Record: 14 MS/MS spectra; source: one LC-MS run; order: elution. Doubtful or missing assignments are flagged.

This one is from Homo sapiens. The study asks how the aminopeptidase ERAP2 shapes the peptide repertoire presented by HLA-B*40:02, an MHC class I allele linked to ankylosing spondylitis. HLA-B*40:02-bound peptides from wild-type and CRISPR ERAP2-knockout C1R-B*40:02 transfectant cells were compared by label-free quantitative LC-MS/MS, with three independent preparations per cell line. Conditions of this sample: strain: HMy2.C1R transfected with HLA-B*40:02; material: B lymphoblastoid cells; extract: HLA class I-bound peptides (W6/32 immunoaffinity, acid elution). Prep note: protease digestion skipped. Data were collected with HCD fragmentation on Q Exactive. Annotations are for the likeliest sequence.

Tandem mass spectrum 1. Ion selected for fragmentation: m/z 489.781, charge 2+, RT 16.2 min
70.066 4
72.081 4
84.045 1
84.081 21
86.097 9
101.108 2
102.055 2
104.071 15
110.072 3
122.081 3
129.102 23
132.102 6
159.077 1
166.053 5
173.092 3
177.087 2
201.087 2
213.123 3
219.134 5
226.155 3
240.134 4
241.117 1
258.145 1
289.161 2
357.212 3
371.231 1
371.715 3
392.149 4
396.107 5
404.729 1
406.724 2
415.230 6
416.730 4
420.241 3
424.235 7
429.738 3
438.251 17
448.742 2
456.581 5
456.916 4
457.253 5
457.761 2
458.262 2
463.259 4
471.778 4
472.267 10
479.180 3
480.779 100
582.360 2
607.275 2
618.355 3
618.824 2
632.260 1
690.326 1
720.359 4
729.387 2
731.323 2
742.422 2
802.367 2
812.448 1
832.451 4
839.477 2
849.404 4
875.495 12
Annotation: no ion series assigned
Best match: no confident match

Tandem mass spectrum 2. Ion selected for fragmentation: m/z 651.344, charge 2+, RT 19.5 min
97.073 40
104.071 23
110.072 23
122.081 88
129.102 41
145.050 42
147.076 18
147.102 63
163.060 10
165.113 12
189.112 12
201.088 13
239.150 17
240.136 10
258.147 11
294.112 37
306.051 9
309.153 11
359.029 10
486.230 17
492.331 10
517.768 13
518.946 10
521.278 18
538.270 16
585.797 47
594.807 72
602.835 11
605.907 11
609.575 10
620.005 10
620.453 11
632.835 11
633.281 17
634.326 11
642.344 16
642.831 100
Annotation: no ion series assigned
Best match: not identified

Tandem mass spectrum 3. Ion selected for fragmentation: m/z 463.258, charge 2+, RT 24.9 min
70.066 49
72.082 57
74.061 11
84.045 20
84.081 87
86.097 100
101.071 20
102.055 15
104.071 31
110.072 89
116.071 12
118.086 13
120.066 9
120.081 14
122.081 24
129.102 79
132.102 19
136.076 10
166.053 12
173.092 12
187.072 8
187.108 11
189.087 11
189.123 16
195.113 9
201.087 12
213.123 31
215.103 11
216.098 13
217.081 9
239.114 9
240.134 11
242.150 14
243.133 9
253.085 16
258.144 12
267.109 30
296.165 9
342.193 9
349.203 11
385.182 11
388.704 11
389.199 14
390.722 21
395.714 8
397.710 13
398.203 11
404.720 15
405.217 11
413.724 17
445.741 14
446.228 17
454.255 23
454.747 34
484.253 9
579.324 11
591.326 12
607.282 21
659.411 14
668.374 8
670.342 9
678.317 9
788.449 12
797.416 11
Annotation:
* 132.10 = y1
* 484.25 = y4
* 668.37 = y6
* 797.42 = y7
* 258.14 = b2
* 579.32 = b5
* 397.71 = b7++
* 242.15 = y2-H2O
* 243.13 = y2-NH3
* 240.13 = b2-H2O
* 213.12 = b4-NH3++
* 388.70 = b7-H2O++
* 389.20 = b7-NH3++
* 454.26 = precursor-H2O++
* 454.75 = precursor-NH3++
* 84.05 = imm(E-H2O)
* 84.08 = imm(K-NH3)
* 86.10 = imm(L/I)
* 101.07 = imm(Q)
* 102.06 = imm(E)
* 110.07 = imm(H)
Best match: KEAIHSQL [0.90]

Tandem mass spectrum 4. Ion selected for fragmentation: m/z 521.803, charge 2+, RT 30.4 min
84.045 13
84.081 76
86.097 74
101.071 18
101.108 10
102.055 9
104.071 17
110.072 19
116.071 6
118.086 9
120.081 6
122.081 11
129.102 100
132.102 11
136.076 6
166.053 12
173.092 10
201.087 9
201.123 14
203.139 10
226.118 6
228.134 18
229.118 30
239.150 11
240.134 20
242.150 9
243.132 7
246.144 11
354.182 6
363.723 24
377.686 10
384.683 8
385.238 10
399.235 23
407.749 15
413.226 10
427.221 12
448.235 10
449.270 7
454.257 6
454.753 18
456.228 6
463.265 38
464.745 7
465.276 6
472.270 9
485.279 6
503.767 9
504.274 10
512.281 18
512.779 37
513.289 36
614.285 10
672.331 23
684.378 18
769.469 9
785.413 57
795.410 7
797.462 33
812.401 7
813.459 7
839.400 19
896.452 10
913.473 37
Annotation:
* 118.09 = y1
* 246.14 = y2
* 684.38 = b6
* 797.46 = b7
* 399.24 = b7++
* 463.27 = b8++
* 228.13 = y2-H2O
* 229.12 = y2-NH3
* 240.13 = b2-H2O
* 454.26 = b8-H2O++
* 454.75 = b8-NH3++
* 101.11 = a1
* 769.47 = a7
* 513.29 = precursor-NH3++
* 84.05 = imm(E-H2O)
* 84.08 = imm(K-NH3)
* 86.10 = imm(L/I)
* 101.07 = imm(Q)
* 102.06 = imm(E)
Best match: KERQAALQV [0.65]; else something else [0.35]

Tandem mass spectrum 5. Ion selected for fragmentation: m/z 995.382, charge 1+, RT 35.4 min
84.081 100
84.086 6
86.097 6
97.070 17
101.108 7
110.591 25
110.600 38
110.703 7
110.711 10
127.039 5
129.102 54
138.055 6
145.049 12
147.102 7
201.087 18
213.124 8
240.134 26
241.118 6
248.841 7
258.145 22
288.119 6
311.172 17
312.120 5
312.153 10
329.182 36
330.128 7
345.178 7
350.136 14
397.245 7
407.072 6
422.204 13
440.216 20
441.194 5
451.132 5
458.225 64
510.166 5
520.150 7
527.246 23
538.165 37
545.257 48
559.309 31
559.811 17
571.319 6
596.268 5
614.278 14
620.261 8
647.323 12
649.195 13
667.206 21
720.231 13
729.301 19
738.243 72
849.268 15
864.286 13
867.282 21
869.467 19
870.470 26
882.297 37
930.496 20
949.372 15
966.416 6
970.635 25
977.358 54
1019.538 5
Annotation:
* 451.13 = y4
* 538.17 = y5
* 667.21 = y6
* 329.18 = b3
* 458.23 = b4
* 545.26 = b5
* 520.15 = y5-H2O
* 649.20 = y6-H2O
* 440.22 = b4-H2O
* 441.19 = b4-NH3
* 527.25 = b5-H2O
* 614.28 = b6-H2O
* 729.30 = b7-H2O
* 86.10 = imm(L/I)
Best match: QLSESSDDD [0.90]

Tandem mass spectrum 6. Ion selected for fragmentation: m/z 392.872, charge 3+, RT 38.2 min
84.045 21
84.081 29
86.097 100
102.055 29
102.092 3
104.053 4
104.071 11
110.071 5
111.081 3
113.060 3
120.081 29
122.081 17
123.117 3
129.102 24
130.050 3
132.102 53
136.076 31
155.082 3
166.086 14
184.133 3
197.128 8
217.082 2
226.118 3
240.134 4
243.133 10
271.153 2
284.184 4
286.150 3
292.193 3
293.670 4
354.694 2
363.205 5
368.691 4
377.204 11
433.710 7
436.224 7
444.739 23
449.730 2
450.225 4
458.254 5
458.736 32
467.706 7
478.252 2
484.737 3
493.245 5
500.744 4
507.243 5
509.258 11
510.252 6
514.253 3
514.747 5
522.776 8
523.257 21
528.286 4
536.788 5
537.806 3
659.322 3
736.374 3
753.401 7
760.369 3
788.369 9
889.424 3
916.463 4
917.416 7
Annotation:
* 132.10 = y1
* 528.29 = b4
* 753.40 = b7
* 377.20 = b7++
* 916.46 = b8
* 458.74 = b8++
* 523.26 = b9++
* 243.13 = y2-H2O
* 240.13 = b2-H2O
* 736.37 = b7-NH3
* 368.69 = b7-NH3++
* 449.73 = b8-H2O++
* 450.23 = b8-NH3++
* 514.25 = b9-H2O++
* 514.75 = b9-NH3++
* 155.08 = int(PG)
* 226.12 = int(PGA)
* 271.15 = int(NR)
* 84.05 = imm(E-H2O)
* 84.08 = imm(K-NH3)
* 86.10 = imm(L/I)
* 102.06 = imm(E)
* 136.08 = imm(Y)
Best match: KENRPGAYEL [0.90]

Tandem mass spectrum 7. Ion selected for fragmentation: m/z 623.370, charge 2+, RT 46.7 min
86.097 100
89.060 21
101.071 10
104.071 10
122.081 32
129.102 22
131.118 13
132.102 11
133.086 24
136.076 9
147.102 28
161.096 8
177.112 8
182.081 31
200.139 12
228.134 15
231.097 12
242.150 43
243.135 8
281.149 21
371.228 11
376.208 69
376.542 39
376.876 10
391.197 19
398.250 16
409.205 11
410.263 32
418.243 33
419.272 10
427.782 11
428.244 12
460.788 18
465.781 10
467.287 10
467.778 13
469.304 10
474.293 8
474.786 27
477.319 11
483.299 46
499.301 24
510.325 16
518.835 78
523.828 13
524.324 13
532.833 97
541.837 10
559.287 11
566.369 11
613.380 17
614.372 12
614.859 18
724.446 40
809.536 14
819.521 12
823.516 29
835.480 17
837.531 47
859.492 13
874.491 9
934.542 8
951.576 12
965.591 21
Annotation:
* 182.08 = y1
* 281.15 = y2
* 409.21 = y3
* 242.15 = b2
* 398.25 = b3
* 499.30 = b4
* 724.45 = b6
* 837.53 = b7
* 419.27 = b7++
* 965.59 = b8
* 483.30 = b8++
* 532.83 = b9++
* 391.20 = y3-H2O
* 819.52 = b7-H2O
* 410.26 = b7-H2O++
* 474.29 = b8-H2O++
* 474.79 = b8-NH3++
* 523.83 = b9-H2O++
* 524.32 = b9-NH3++
* 809.54 = a7
* 614.86 = precursor-NH3++
* 200.14 = int(QV-CO)
* 228.13 = int(QV)
* 566.37 = int(PKIQV)
* 86.10 = imm(L/I)
* 101.07 = imm(Q)
* 136.08 = imm(Y)
Best match: IQRTPKIQVY [0.95]

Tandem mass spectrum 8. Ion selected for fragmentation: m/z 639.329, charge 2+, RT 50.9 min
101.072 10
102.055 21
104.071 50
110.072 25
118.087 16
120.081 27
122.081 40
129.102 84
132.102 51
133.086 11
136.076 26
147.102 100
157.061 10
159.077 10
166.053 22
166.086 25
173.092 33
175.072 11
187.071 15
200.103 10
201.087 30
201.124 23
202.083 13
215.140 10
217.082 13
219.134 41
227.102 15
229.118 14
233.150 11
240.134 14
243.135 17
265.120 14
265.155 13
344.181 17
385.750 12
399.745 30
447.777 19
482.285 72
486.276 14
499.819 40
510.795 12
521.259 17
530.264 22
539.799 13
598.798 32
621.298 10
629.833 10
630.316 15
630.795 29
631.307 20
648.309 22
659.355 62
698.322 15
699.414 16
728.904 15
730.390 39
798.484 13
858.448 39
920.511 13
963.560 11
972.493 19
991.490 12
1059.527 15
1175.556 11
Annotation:
* 132.10 = y1
* 219.13 = y2
* 659.36 = b5
* 730.39 = b6
* 858.45 = b7
* 972.49 = b8
* 1059.53 = b9
* 530.26 = b9++
* 201.12 = y2-H2O
* 521.26 = b9-H2O++
* 101.07 = imm(Q)
* 102.06 = imm(E)
Best match: REM(+15.99)LIAQNSSL [0.98]

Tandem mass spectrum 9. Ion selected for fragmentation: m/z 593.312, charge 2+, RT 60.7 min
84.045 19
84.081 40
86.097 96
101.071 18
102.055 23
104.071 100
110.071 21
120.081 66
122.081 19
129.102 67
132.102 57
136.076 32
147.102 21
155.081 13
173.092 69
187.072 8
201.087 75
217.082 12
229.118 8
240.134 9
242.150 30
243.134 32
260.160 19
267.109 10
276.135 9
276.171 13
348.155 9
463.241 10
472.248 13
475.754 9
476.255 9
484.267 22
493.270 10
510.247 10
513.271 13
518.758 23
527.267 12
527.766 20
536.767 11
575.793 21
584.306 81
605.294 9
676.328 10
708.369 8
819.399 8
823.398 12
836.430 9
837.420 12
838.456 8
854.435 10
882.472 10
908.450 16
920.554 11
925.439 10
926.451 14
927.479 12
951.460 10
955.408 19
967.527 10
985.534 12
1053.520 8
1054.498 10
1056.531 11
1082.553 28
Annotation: no ion series assigned
Best match: none found

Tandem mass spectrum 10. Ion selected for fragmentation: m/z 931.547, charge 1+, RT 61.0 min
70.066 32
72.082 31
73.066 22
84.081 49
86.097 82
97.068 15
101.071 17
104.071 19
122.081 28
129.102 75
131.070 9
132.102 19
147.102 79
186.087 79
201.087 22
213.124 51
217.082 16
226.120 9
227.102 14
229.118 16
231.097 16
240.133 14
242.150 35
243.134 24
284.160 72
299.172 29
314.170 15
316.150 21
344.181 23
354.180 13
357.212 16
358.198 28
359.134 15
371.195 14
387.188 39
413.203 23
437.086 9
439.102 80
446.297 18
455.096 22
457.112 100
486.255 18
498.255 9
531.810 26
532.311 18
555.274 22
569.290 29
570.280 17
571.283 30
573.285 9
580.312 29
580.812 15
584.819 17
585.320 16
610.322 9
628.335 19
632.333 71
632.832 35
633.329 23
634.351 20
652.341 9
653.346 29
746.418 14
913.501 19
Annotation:
* 446.30 = y4
* 217.08 = b2
* 316.15 = b3
* 387.19 = b4
* 486.26 = b5
* 573.29 = b6
* 555.27 = b6-H2O
* 72.08 = imm(V)
* 84.08 = imm(K-NH3)
* 86.10 = imm(L/I)
Best match: SEVAVSIKV [0.90]

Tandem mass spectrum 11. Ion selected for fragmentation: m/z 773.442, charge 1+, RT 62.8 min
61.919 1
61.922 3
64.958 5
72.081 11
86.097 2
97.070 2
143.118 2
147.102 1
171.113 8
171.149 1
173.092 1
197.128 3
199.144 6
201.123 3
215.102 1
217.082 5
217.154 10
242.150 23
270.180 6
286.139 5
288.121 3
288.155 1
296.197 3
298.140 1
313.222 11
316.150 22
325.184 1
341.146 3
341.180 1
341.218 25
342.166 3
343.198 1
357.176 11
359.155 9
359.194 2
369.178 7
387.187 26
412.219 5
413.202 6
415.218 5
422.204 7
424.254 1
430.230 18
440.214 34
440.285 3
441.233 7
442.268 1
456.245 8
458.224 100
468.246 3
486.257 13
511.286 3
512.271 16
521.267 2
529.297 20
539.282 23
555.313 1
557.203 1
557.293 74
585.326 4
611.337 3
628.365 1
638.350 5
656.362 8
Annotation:
* 217.15 = y2
* 217.08 = b2
* 316.15 = b3
* 387.19 = b4
* 458.22 = b5
* 557.29 = b6
* 656.36 = b7
* 199.14 = y2-H2O
* 369.18 = b4-H2O
* 440.21 = b5-H2O
* 539.28 = b6-H2O
* 638.35 = b7-H2O
* 288.16 = a3
* 359.19 = a4
* 430.23 = a5
* 529.30 = a6
* 628.37 = a7
* 143.12 = int(VA-CO)
* 171.11 = int(VA)
* 215.10 = int(DV)
* 242.15 = int(VAA)
* 270.18 = int(AVV)
* 286.14 = int(DVA)
* 341.22 = int(VAAV)
* 357.18 = int(DVAA)
* 72.08 = imm(V)
Best match: TDVAAVVV [0.95]

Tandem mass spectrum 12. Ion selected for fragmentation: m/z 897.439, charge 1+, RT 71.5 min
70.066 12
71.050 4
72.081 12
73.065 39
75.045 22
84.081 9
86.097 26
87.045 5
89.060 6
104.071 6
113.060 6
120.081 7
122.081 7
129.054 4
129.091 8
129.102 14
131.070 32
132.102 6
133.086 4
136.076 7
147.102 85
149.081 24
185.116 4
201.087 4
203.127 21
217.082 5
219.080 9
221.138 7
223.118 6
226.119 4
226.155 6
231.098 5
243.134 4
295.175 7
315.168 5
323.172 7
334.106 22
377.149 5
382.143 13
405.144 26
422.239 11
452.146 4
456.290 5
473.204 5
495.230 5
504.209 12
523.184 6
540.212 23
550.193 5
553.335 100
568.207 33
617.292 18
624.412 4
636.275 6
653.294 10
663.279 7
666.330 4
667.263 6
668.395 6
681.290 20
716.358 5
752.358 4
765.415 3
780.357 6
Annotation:
* 334.11 = b3
* 405.14 = b4
* 568.21 = b5
* 681.29 = b6
* 780.36 = b7
* 504.21 = b5-CH4SO
* 550.19 = b5-H2O
* 617.29 = b6-CH4SO
* 663.28 = b6-H2O
* 716.36 = b7-CH4SO
* 377.15 = a4
* 540.21 = a5
* 653.29 = a6
* 382.14 = int(M(+15.99)AY)
* 495.23 = int(M(+15.99)AYI)
* 72.08 = imm(V)
* 86.10 = imm(L/I)
* 136.08 = imm(Y)
Best match: GEM(+15.99)AYIVV [0.90]

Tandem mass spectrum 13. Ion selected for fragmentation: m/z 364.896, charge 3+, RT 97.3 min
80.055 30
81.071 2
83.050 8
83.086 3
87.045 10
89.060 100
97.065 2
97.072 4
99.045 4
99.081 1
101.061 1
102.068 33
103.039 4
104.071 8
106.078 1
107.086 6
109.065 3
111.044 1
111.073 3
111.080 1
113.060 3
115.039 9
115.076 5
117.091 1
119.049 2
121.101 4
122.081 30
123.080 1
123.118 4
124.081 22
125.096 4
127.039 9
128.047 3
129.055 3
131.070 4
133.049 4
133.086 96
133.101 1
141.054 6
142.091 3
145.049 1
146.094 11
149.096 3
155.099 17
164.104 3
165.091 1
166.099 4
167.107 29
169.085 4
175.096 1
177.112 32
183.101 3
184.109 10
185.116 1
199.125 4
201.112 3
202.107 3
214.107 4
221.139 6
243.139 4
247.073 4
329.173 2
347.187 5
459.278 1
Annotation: no ion series assigned
Best match: no confident match

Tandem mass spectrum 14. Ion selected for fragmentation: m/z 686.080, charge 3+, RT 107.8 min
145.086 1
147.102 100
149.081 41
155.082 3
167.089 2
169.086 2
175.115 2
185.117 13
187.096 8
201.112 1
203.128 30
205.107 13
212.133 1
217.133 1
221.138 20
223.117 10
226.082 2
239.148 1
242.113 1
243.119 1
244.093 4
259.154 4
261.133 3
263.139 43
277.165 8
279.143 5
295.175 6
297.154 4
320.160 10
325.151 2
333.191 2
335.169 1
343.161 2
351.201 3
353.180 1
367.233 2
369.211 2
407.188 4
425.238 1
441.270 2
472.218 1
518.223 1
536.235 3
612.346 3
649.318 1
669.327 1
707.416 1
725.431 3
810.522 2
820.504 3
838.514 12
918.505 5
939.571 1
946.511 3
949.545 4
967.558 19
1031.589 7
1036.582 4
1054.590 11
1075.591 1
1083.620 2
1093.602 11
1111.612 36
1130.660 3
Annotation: no ion series assigned
Best match: no reliable match